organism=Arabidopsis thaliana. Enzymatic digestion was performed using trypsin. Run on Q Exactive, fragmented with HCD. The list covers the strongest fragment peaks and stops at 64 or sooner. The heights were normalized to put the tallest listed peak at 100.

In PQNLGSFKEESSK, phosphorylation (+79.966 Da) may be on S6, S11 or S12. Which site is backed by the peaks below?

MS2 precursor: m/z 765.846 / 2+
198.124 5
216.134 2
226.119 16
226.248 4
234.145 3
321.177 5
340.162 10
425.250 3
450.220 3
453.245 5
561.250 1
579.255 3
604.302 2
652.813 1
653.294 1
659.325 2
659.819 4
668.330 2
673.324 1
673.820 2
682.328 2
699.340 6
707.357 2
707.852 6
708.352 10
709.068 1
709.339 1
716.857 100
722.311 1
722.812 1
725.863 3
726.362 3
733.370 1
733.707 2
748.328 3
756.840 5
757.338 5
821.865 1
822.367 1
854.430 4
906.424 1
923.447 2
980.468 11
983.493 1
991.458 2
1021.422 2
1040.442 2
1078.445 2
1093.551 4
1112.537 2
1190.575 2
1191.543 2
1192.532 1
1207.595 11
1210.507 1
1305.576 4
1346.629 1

The ion evidence from y3 at 321.177, y4 at 450.220 and y7 at 854.430 matches a modified S6 and not a modification on S11. The evidence from y3 at 321.177, y4 at 450.220 and y7 at 854.430 fits S6 and not S12. With the modification at S6, the peptide reads PQNLGS[Phospho]FKEESSK.

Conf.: 99%
Annotation: 234.145 y2, 321.177 y3, 450.220 y4, 707.357 y6, 854.430 y7, 1021.422 y8, 1078.445 y9, 1305.576 y11, 653.294 y11++, 226.119 b2, 340.162 b3, 453.245 b4, 1210.507 b10, 216.134 y2-H2O, 561.250 y5-H2O, 923.447 y8-H3PO4, 980.468 y9-H3PO4, 1093.551 y10-H3PO4, 1207.595 y11-H3PO4, 604.302 y11-H3PO4++, 668.330 y12-H3PO4++, 726.362 b7-H3PO4, 983.493 b9-H3PO4, 1112.537 b10-H3PO4, 198.124 a2, 425.250 a4, 716.857 precursor-H3PO4++, 756.840 precursor-H2O++, 757.338 precursor-NH3++